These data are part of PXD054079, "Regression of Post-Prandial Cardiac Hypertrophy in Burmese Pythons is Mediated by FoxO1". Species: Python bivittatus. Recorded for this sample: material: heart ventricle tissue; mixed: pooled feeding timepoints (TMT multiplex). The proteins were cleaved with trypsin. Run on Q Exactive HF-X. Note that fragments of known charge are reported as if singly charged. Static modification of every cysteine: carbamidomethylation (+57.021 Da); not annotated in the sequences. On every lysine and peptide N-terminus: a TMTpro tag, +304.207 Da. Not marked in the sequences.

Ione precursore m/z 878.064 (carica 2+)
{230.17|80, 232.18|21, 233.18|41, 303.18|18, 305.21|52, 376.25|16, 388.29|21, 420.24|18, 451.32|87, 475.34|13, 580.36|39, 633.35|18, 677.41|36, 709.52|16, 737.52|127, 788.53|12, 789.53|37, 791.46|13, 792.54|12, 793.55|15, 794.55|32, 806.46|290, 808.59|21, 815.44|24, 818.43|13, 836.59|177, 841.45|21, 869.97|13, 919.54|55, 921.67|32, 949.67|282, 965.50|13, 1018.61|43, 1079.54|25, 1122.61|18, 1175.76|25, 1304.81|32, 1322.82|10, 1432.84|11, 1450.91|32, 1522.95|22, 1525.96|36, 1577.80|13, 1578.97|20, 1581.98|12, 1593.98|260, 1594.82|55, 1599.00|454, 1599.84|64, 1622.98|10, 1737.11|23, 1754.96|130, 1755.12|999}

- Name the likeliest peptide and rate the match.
  KVIPEEK
Confidence: 95%
Other possibilities: -

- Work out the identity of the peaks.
  precursor 1755.12 | y4 806.46 | b3 949.67 | b2 836.59 | b1 737.52 | y1 451.32 | y5 919.54 | cleaved tag 305.21 | y6 1018.61 | y2 580.36 | a3 921.67 | b6 1304.81 | b5 1175.76 | a2 808.59 | a1 709.52

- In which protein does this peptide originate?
  Titin (TTN, A0A9F5I8Y1), residues 10147 to 10153.

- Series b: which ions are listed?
  b1, b2, b3, b5 and b6.

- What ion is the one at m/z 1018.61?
  m/z 1018.61 corresponds to y6, i.e. the last 6 residues (VIPEEK), charge 1+.